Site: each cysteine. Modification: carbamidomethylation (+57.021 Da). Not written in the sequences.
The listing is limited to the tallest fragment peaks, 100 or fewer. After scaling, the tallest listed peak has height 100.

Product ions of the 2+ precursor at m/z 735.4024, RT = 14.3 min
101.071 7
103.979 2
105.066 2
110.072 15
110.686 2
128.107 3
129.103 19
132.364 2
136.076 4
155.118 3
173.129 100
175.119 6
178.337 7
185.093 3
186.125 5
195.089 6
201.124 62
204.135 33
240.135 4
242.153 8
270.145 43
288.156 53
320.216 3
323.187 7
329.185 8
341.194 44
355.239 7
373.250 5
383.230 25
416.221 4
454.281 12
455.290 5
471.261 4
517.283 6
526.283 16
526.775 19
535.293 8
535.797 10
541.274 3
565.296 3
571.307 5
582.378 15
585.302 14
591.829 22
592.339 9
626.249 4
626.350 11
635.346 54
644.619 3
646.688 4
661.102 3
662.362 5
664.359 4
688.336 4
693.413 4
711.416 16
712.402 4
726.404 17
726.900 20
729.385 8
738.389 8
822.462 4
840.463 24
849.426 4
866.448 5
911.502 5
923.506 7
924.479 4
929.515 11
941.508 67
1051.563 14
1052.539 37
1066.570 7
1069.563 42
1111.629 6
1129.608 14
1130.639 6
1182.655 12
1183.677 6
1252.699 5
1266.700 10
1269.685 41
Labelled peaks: {"y2": 204.135, "y3": 341.194, "y4": 454.281, "y5": 582.378, "y6": 711.416, "y7": 840.463, "y8": 941.508, "y8++": 471.261, "y9": 1069.563, "y9++": 535.293, "y10": 1182.655, "y10++": 591.829, "y11": 1269.685, "y11++": 635.346, "b2": 201.124, "b3": 288.156, "b10": 1129.608, "b12++": 662.362, "y1-H2O": 129.103, "y2-H2O": 186.125, "y6-H2O": 693.413, "y7-H2O": 822.462, "y8-H2O": 923.506, "y8-NH3": 924.479, "y9-H2O": 1051.563, "y9-NH3": 1052.539, "y9-H2O++": 526.283, "y9-NH3++": 526.775, "y11-H2O++": 626.350, "b3-H2O": 270.145, "b4-H2O": 383.230, "a2": 173.129, "p-H2O++": 726.404, "p-NH3++": 726.900, "internal HG": 195.089, "internal IQ": 242.153, "internal SIQ": 329.185, "immonium Q": 101.071, "immonium H": 110.072, "y9++ isotope": 535.797}
Best candidate: SISIQTEEKIHGK - confident
PTMs: none
Monoisotopic mass: 1468.7886 Da
Error: +1.1 ppm
Taxon: Homo sapiens
Precursor neutral mass: 1468.790 Da
Stretches of unproven order: S1-I2

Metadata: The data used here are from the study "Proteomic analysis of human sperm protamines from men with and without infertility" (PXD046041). This sample is of Homo sapiens origin. Conditions of this sample: material: sperm; extract: acid-extracted protamines, gel bands of protamine 1 and 2. Protease: trypsin. Instrument | Orbitrap Fusion Lumos.